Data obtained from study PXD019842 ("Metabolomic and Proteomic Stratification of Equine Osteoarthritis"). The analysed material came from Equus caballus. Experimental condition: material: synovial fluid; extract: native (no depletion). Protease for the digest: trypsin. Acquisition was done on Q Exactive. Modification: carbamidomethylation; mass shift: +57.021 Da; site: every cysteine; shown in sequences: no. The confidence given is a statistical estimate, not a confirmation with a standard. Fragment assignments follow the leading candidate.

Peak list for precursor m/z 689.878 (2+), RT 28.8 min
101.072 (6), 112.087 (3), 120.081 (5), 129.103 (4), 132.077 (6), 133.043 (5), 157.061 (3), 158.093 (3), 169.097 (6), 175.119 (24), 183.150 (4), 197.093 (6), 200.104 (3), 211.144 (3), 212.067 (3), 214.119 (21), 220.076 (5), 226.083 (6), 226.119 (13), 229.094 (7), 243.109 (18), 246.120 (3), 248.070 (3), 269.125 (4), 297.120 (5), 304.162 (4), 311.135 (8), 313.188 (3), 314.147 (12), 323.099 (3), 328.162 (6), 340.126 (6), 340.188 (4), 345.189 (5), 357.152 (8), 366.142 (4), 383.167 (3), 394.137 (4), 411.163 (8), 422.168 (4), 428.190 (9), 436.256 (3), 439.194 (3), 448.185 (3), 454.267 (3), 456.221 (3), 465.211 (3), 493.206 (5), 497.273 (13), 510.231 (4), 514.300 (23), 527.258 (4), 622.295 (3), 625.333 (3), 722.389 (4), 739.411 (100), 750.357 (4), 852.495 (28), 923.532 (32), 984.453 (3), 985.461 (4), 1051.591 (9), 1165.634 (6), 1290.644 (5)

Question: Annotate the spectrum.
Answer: y_1 = 175.12 | y_2 = 304.16 | y_4 = 514.30 | y_6 = 739.41 | y_7 = 852.50 | y_8 = 923.53 | y_9 = 1051.59 | y_10 = 1165.63 | b_2 = 214.12 | b_3 = 328.16 | b_4 = 456.22 | b_5 = 527.26 | y_1-NH3 = 158.09 | y_4-NH3 = 497.27 | y_5-NH3 = 625.33 | y_6-NH3 = 722.39 | b_2-NH3 = 197.09 | b_3-NH3 = 311.14 | b_4-NH3 = 439.19 | b_5-NH3 = 510.23 | int(LP-CO) = 183.15 | int(QA) = 200.10 | int(LP) = 211.14 | int(PQ) = 226.12 | int(NN) = 229.09 | int(NQ) = 243.11 | int(QAL) = 313.19 | int(NQA) = 314.15 | int(PIE) = 340.19 | int(NNQ) = 357.15 | int(NNQA) = 428.19 | int(LPQP) = 436.26 | Imm-Q = 101.07 | Imm-R-NH3 = 112.09

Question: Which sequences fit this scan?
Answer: VNNQALPQPIER
P(correct): 99%